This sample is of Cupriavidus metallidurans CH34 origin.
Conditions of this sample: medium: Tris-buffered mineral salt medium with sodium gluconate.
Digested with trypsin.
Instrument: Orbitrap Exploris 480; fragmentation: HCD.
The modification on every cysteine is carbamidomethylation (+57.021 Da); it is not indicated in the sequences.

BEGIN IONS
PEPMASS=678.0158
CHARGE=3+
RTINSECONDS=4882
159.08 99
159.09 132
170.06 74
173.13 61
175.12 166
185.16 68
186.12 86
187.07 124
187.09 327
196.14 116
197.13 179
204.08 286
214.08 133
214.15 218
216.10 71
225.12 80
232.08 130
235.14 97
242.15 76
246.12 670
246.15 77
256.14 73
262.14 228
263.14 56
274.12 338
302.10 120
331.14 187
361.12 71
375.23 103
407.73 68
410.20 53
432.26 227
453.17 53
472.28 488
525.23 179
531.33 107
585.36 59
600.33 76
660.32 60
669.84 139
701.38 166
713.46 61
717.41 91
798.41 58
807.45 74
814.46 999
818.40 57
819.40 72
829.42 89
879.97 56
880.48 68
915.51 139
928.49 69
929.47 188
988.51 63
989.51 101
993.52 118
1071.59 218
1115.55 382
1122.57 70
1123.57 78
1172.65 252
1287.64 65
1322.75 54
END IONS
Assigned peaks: 262.14: y2 | 375.23: y3 | 472.28: y4 | 585.36: y5 | 713.46: y6 | 915.51: y8 | 1071.59: y10 | 1172.65: y11 | 879.97: y18^2+ | 274.12: b2 | 331.14: b3 | 829.42: b17^2+ | 246.12: a2 | 216.10: internal GAS | 159.09: immonium W | 880.48: y18^2+ M+1
Best hit: SWGASGTNVTGVSDKLPLDK
Confidence: 0.99
Next best: none
PTMs: none
Explained intensity: 33%
Cleavages seen: 10 of 19
Species: Cupriavidus metallidurans
Observed mass: 2031.026 Da
Order taken from the database: S1-W2, A4-V9, G11-V12, S13-D14, D19-K20
Likely also present: QLGEDPWVGISR, 2+, precursor 678.85. Ions: 175.12: y1 | 242.15: b2 | 432.26: y4 | 531.33: y5 | 717.41: y6 | 814.46: y7 | 1115.55: y10